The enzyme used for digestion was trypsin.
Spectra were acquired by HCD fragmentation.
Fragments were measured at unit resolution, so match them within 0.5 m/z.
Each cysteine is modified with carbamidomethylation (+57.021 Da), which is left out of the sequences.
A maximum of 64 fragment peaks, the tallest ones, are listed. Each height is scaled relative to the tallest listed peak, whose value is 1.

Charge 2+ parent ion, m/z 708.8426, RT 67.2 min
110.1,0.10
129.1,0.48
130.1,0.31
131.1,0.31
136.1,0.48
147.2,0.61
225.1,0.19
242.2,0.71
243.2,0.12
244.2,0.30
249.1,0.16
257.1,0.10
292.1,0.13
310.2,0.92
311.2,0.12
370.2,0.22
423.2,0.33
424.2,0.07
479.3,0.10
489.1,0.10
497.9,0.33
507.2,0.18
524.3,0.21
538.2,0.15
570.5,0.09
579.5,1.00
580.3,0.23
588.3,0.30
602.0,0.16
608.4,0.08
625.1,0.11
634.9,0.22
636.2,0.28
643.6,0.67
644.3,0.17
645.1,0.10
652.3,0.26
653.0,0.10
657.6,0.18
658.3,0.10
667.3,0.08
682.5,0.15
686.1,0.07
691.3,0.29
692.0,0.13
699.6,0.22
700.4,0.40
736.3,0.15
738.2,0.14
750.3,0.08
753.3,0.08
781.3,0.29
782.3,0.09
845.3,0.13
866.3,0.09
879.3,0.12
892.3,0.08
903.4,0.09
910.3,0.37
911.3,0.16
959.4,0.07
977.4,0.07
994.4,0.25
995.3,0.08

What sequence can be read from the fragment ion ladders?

The uncharged mass of the precursor at m/z 708.8426 (2+) is 1415.671 Da.

Take water plus a proton (19.018) as the start and read the y series from the C-terminus:
y1 147.2: +128.2 = K/Q
y2 310.2: +163.0 = Y
y3 423.2: +113.0 = L/I
y4 538.2: +115.0 = D
y5 667.3: +129.1 = E
y6 781.3: +114.0 = N
y7 910.3: +129.0 = E
How far from the last y ion to MH+? 506.4 = a gap, not read here

b ions, from the N-terminus, starting at a proton (1.007):
b2 242.2: +241.2 = a gap that may be K/Q + L/I (this step gives no order)
b3 370.2: +128.0 = K/Q
b4 507.2: +137.0 = H
b5 636.2: +129.0 = E
b6 750.3: +114.1 = N
b7 879.3: +129.0 = E
b8 994.4: +115.1 = D
Beyond the last b ion, up to the whole peptide (MH+, less water): 404.3 = a gap, not read here

Together the steps give <241.2>(K/Q)HENEDLY(K/Q), with each open stretch written as its mass. L stands for leucine or isoleucine, which have the same mass.

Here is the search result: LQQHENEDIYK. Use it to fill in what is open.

The gap of 241.2 is LQ, calculated 241.143.
The peptide's calculated mass is 1415.668 Da.

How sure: secure
Annotation: imm H (110.1); y1-18 (129.1); imm Y (136.1); y1 (147.2); b2-17 (225.1); b2 (242.2); y2-18 (292.1); y2 (310.2); b3 (370.2); y3 (423.2); y3 13C (424.2); a4 (479.3); b4-18 (489.1); b8^2 (497.9); b4 (507.2); y8^2 (524.3); y4 (538.2); y9^2 (588.3); a5 (608.4); b5 (636.2); y10^2 (652.3); y5 (667.3); parent-18^2 (699.6); b6 (750.3); y6 (781.3); y6 13C (782.3); b7 (879.3); y7-18 (892.3); y7 (910.3); y7 13C (911.3); b8-17 (977.4); b8 (994.4); b8 13C (995.3)